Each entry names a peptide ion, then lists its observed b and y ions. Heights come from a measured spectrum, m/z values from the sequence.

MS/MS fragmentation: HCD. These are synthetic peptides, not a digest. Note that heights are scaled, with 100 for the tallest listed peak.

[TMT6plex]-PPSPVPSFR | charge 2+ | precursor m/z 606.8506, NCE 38
886.478  100 [y8]
175.119  97 [y1]
707.429  97 [b5]
511.308  50 [b3]
506.272  37 [y4]
702.393  31 [y6]
891.514  15 [b7]
327.223  14 [b1]
789.425  12 [y7]
322.187  11 [y2]
608.361  4 [b4]
409.219  3 [y3]
605.341  3 [y5]
424.276  2 [b2]
443.743  2 [y8++]
351.700  1 [y6++]

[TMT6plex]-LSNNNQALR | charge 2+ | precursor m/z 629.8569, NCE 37
175.119  100 [y1]
916.460  56 [y8]
971.511  32 [b7]
772.415  31 [b5]
900.474  31 [b6]
658.372  23 [b4]
343.254  22 [b1]
544.329  13 [b3]
430.286  11 [b2]
829.427  10 [y7]
715.385  8 [y6]
288.203  6 [y2]
601.342  5 [y5]

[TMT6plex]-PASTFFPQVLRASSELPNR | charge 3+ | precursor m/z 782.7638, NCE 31
175.119  100 [y1]
733.408  83 [b5]
499.299  81 [y4]
586.340  41 [b4]
386.215  39 [y3]
398.260  24 [b2]
733.907  21 [y13++]
485.292  18 [b3]
737.424  13 [b11++]
621.352  8 [y11++]
628.341  8 [y5]
289.162  4 [y2]
515.275  4 [y9++]
571.817  4 [y10++]
327.223  3 [b1]
685.381  3 [y12++]

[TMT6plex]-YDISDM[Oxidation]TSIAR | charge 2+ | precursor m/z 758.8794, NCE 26
823.404  100 [b5]
508.260  88 [b2]
694.355  75 [y6]
175.119  38 [y1]
1009.498  38 [y9]
393.234  25 [b1]
621.345  12 [b3]
896.414  12 [y8]
1124.525  12 [y10]

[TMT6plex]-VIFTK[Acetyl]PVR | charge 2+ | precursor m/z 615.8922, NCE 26
329.239  100 [b1]
902.546  66 [y7]
175.119  63 [y1]
860.544  47 [b5]
442.323  44 [b2]
789.462  37 [y6]
1056.666  24 [b7]
589.391  19 [b3]
371.240  17 [y3]
642.393  16 [y5]
690.439  14 [b4]
541.346  7 [y4]
479.302  5 [b6++]